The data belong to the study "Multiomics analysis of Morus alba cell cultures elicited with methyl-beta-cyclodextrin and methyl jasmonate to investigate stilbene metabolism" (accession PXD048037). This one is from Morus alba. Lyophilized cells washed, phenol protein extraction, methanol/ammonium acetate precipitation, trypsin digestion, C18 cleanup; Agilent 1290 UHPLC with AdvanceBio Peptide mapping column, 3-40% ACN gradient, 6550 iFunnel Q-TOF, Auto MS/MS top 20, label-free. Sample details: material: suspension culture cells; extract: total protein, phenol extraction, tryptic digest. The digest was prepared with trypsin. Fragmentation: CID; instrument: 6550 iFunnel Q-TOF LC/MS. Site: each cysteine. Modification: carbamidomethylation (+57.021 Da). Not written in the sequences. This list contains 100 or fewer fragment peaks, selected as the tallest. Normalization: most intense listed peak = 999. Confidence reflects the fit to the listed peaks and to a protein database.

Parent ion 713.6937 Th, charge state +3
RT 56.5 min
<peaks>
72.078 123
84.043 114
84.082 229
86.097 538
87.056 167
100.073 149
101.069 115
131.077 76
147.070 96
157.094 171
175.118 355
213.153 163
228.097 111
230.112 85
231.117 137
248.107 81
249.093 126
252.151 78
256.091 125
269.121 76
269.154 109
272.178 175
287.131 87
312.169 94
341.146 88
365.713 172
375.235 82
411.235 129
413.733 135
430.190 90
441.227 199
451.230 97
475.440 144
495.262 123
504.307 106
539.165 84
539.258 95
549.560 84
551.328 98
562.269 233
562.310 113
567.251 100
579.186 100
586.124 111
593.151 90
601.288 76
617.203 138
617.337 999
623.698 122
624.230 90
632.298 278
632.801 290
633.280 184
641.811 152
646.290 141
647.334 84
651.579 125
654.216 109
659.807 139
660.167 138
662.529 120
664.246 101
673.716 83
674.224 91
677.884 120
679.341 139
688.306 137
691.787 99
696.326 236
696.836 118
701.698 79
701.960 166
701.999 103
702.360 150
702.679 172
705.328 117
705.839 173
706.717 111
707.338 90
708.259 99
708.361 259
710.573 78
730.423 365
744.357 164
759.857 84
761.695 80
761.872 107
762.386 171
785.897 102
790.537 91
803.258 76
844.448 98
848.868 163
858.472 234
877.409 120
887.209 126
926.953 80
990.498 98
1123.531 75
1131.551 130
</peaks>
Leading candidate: ANAEHALSTLN[Deamidated]GTQLGGQSIR
P(correct): 75%
Lower-ranked matches: none of these 25%
Precursor neutral mass: 2138.059 Da
Explained peaks: 84.04 -> E-H2O immonium | 86.10 -> L/I immonium | 87.06 -> N immonium | 101.07 -> Q immonium | 175.12 -> y1 | 252.15 -> y4(2+) | 365.71 -> y7(2+) | 375.24 -> y3 | 451.23 -> internal EHAL | 562.27 -> b11(2+) | 617.34 -> y6 | 632.30 -> b13-H2O(2+) | 632.80 -> b13-NH3(2+) | 696.33 -> b14-H2O(2+) | 696.84 -> b14-NH3(2+) | 705.33 -> b14(2+) | 707.34 -> b7 | 708.36 -> y14-NH3(2+) | 730.42 -> y7 | 761.87 -> b15(2+) | 858.47 -> y8 | 877.41 -> b9-H2O | 990.50 -> b10-H2O | 1123.53 -> b11 | 1131.55 -> y11